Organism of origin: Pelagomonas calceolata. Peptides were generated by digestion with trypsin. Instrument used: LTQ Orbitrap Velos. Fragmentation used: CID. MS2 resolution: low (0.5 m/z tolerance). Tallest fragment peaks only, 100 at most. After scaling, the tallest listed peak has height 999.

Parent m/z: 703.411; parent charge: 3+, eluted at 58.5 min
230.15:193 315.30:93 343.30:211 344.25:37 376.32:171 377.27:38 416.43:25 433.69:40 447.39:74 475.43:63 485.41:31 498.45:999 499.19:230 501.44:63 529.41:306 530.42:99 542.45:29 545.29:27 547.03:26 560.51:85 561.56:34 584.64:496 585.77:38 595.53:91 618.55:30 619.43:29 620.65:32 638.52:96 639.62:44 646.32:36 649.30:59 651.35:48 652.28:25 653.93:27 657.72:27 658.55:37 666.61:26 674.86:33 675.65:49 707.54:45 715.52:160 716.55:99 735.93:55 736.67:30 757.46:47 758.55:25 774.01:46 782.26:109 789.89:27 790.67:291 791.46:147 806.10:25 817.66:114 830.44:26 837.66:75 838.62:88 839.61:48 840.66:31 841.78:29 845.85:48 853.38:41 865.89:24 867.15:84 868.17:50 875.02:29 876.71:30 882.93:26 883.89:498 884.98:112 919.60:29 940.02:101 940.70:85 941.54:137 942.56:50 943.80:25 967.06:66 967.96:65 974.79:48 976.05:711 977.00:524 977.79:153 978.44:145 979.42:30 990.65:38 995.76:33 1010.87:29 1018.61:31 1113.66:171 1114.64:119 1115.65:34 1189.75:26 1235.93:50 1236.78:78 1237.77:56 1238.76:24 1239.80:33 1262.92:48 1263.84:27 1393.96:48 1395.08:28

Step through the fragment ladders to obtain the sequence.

At charge 3+, a precursor m/z of 703.411 gives a neutral mass of 2107.211 Da.

Series: y; read from: C-terminus; start: water plus a proton (19.018):
y1 376.32: +357.30 = K(+229.16)
y2 475.43: +99.11 = V
y3 638.52: +163.09 = Y
y4 995.76: +357.24 = K(+229.16)
y(n) 1393.96: +398.20 = residues left unassigned
Subtracting the last y ion from MH+: 714.26 = a gap that may be K(+229.16) + Q, after taking off the terminal +229.16 (this step gives no order)

Stepping through the b ions from the N-terminus, beginning from a proton (1.007):
b1 343.30: +342.29 = L/I with the terminal +229.16
b2 529.41: +186.11 = W
b3 715.52: +186.11 = W
b5 941.54: +226.02 = a gap that may be E + P, or L/I + L/I (this step gives no order)
b7 1113.66: +172.12 = a gap that may be A + T, or D + G (this step gives no order)

From these steps alone: (tmt)-LWW(226.02 Da)(172.12 Da)K(tmt)YVK(tmt). Each L may be isoleucine.

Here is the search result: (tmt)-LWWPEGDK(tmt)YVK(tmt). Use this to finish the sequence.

226.02 Da is PE, whose residues add up to 226.095.
172.12 Da is GD, whose residues add up to 172.048.
Its calculated mass is 2107.207 Da, and the precursor gives 2107.211.

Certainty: 0.99
Fragment assignments:
* 498.45 = y4++
* 883.89 = y10++
* 584.64 = y6++
* 529.41 = b2
* 790.67 = y9++
* 343.30 = b1
* 1113.66 = b7
* 376.32 = y1
* 715.52 = b3
* 941.54 = b5
* 1114.64 = b7 iso1
* 817.66 = b9++
* 530.42 = b2 iso1
* 638.52 = y3
* 315.30 = a1
* 867.15 = b10++
* 475.43 = y2
* 501.44 = a2
* 735.93 = b8++
* 942.56 = b5 iso1
* 1393.96 = y8
* 639.62 = y3 iso1
* 377.27 = y1 iso1
* 995.76 = y4
* 1395.08 = y8 iso1